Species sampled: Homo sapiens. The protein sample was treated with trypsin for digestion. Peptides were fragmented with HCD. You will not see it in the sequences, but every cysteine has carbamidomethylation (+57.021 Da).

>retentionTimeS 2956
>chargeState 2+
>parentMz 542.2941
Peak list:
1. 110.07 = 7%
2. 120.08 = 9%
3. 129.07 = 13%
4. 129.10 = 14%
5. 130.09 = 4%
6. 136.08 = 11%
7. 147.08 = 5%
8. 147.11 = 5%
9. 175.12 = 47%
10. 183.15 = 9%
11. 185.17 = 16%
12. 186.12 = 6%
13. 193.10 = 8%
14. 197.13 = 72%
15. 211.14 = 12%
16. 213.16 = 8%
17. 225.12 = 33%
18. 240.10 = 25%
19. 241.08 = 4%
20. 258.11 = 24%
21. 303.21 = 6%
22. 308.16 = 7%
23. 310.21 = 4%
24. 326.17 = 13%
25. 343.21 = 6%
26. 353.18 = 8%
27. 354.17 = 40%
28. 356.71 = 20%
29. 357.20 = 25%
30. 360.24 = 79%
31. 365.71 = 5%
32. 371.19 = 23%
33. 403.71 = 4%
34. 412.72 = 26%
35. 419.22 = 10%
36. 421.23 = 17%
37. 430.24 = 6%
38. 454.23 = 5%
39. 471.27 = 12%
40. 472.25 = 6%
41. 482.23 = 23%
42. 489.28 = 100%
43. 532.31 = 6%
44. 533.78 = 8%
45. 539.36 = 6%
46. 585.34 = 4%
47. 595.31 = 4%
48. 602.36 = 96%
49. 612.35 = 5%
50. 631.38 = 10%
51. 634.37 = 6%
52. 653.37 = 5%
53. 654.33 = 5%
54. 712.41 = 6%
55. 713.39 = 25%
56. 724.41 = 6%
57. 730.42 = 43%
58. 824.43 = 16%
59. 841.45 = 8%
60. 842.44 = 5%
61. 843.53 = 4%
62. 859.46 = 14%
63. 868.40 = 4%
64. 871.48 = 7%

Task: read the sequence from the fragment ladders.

For precursor m/z 542.2941 and charge 2+: neutral mass 1082.574 Da.

y series, C-terminal end first, starting from the mass of water plus a proton (19.018):
y1 175.12: +156.10 = R
y2 303.21: +128.09 = K
y3 360.24: +57.03 = G
y4 489.28: +129.04 = E
y5 602.36: +113.08 = L/I
y6 730.42: +128.06 = Q
y7 859.46: +129.04 = E
Remaining mass between the last y ion and MH+: 224.12 = a gap (residues unknown)

Reading the b ions from the N-terminus, with a proton (1.007) as the start:
b(n) 225.12: +224.11 = a gap (residues unknown)
b(n) 354.17: +129.05 = E
b(n) 482.23: +128.06 = Q
b(n) 595.31: +113.08 = L/I

Combined: <224.11>EQLEGKR. These steps give only the mass of each gap. Mass does not tell L from I, so L stands for either.

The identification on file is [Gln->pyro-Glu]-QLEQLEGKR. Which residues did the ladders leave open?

[Gln->pyro-Glu]-QL accounts for the 224.11 gap (calc. 224.116).
Peptide mass: 1082.572 Da (calculated).

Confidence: high
Peak assignments:
175.12,y1
303.21,y2
360.24,y3
489.28,y4
602.36,y5
730.42,y6
365.71,y6^2+
859.46,y7
430.24,y7^2+
225.12,b2
354.17,b3
482.23,b4
595.31,b5
343.21,y3-NH3
471.27,y4-H2O
472.25,y4-NH3
585.34,y5-NH3
712.41,y6-H2O
713.39,y6-NH3
356.71,y6-H2O^2+
357.20,y6-NH3^2+
841.45,y7-H2O
842.44,y7-NH3
421.23,y7-H2O^2+
197.13,a2
326.17,a3
454.23,a4
533.78,parent-NH3^2+
186.12,internal GK
240.10,internal EQ-H2O
258.11,internal EQ
353.18,internal LEQ-H2O
371.19,internal LEQ